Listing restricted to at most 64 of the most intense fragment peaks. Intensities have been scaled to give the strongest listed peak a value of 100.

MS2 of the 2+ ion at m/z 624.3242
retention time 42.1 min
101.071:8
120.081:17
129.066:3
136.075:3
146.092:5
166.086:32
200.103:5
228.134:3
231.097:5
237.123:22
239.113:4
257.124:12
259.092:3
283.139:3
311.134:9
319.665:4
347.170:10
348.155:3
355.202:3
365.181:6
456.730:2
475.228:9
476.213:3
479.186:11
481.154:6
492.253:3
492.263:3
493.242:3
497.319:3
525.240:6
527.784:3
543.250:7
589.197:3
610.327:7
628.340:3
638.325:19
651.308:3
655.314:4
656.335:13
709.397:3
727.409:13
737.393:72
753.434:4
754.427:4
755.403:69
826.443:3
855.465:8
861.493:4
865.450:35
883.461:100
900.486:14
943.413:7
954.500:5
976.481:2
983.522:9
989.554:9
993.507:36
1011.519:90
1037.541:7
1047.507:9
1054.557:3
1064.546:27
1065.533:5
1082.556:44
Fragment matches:
* 101.071 = imm(Q)
* 120.081 = imm(F)
* 166.086 = y(1)
* 200.103 = int QA
* 228.134 = int VQ
* 231.097 = a(2)
* 237.123 = y(2)
* 257.124 = int QQ
* 259.092 = b(2)
* 319.665 = b(5)-H2O++
* 347.170 = y(3)-H2O
* 348.155 = y(3)-NH3
* 365.181 = y(3)
* 475.228 = y(4)-H2O
* 476.213 = y(4)-NH3
* 493.242 = y(4)
* 497.319 = int QRLV
* 525.240 = b(4)-H2O
* 543.250 = b(4)
* 628.340 = a(5)
* 638.325 = b(5)-H2O
* 656.335 = b(5)
* 727.409 = a(6)
* 737.393 = b(6)-H2O
* 755.403 = b(6)
* 855.465 = a(7)
* 861.493 = y(7)
* 865.450 = b(7)-H2O
* 883.461 = b(7)
* 983.522 = a(8)
* 989.554 = y(8)
* 993.507 = b(8)-H2O
* 1011.519 = b(8)
* 1054.557 = a(9)
* 1064.546 = b(9)-H2O
* 1065.533 = b(9)-NH3
* 1082.556 = b(9)
Peptide candidates: {"EEQRLVQQAF": 0.99}
Modifications: none
Elemental formula: C54H86N16O18
Error: +2.6 ppm
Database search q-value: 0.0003
Protein: AT-rich interactive domain-containing protein 3B (ARID3B, Q8IVW6)
Observed mass: 1246.634 Da
Order taken from the database: none

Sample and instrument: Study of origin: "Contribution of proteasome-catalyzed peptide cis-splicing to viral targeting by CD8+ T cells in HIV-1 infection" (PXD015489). Material from Homo sapiens was analysed. Recorded for this sample: strain: C8166; material: T cell line cells; treatment: HIV-1 IIIB infection; extract: HLA class I-bound peptides (W6/32 immunoprecipitation). The peptides were measured without protease digestion. Recorded on Orbitrap Fusion Lumos.